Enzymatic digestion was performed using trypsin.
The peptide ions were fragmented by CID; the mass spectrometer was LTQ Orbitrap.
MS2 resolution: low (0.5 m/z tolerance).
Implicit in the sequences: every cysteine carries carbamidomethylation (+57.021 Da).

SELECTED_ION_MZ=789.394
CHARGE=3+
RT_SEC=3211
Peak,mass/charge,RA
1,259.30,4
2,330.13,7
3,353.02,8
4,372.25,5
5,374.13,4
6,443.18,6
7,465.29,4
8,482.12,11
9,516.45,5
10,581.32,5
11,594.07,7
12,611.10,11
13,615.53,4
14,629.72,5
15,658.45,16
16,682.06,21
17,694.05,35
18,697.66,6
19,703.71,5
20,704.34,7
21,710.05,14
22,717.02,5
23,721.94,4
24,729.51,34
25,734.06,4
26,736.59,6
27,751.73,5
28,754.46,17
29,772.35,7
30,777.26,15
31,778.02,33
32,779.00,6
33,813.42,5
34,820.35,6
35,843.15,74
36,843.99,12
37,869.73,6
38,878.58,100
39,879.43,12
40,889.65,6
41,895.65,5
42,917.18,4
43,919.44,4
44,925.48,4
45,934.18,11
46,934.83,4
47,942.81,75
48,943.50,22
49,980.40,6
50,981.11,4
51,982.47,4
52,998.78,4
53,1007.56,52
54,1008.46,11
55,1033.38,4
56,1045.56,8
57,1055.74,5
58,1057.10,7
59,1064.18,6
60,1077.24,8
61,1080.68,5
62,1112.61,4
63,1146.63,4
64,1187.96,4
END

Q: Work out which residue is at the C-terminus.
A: That is arginine (R).

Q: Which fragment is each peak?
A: y(3) = 374.13; y(12)²⁺ = 658.45; y(13)²⁺ = 694.05; y(14)²⁺ = 729.51; y(16)²⁺ = 843.15; y(17)²⁺ = 878.58; y(18)²⁺ = 942.81; y(19)²⁺ = 1007.56; y(20)²⁺ = 1064.18; b(3) = 353.02; b(4) = 482.12; b(5) = 611.10; b(6) = 682.06; b(9) = 980.40; b(10)-H2O = 1033.38; b(13)-H2O²⁺ or y(20)³⁺ = 710.05; b(7)-H2O or y(15)-H2O²⁺ = 777.26; y(18)-H2O²⁺ or y(18)-NH3²⁺ = 934.18

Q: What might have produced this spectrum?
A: [-17.0265]-QQLEEALNAAQEEEGNLAAAKR - confident

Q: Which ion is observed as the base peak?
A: The annotation at m/z 878.58 is y(17)²⁺, which stands for the last 17 residues (ALNAAQEEEGNLAAAKR), charge 2+.

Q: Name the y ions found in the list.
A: y3, y12, y13, y14, y16, y17, y18, y19 and y20.

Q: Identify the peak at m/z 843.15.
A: You are looking at y(16)²⁺ at m/z 843.15, which corresponds to the last 16 residues (LNAAQEEEGNLAAAKR), charge 2+.

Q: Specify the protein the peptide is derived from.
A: Cingulin (Cgn, P59242), residues 763 to 784.